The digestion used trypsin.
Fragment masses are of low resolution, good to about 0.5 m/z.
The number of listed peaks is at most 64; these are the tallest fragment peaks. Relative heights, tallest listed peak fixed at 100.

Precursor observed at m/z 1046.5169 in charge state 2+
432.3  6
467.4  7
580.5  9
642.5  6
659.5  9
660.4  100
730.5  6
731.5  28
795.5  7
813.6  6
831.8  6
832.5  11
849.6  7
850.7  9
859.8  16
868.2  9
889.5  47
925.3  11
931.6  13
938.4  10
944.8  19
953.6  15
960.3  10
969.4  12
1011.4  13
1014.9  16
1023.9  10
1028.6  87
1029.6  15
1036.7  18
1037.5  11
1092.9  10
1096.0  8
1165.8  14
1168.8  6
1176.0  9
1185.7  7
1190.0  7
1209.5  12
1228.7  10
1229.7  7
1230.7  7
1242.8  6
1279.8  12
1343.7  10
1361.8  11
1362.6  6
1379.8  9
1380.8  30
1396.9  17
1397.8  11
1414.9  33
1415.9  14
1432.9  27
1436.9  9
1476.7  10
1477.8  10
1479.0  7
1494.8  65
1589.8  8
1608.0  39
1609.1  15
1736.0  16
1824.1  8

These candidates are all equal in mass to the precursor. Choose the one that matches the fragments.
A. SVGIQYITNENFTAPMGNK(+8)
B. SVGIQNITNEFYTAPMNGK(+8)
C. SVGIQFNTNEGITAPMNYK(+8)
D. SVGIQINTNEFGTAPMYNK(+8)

Candidate D.

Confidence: 99%
Peaks accounted for:
m/z 432.3: y3
m/z 660.4: y5
m/z 731.5: y6
m/z 832.5: y7
m/z 889.5: y8
m/z 1036.7: y9
m/z 1165.8: y10
m/z 1279.8: y11
m/z 1380.8: y12
m/z 1494.8: y13
m/z 1608.0: y14
m/z 1736.0: y15
m/z 925.3: y16^2
m/z 953.6: y17^2
m/z 813.6: b8
m/z 1361.8: b13
m/z 1432.9: b14
m/z 1824.1: b17
m/z 642.5: y5-18
m/z 1476.7: y13-18
m/z 1477.8: y13-17
m/z 1589.8: y14-18
m/z 944.8: y17-18^2
m/z 467.4: b5-18
m/z 580.5: b6-18
m/z 795.5: b8-18
m/z 1185.7: b11-18
m/z 1242.8: b12-18
m/z 1343.7: b13-18
m/z 1414.9: b14-18
m/z 1037.5: y9 iso1
m/z 1362.6: b13 iso1
m/z 1415.9: b14-18 iso1
m/z 1479.0: y13-17 iso1
m/z 1609.1: y14 iso1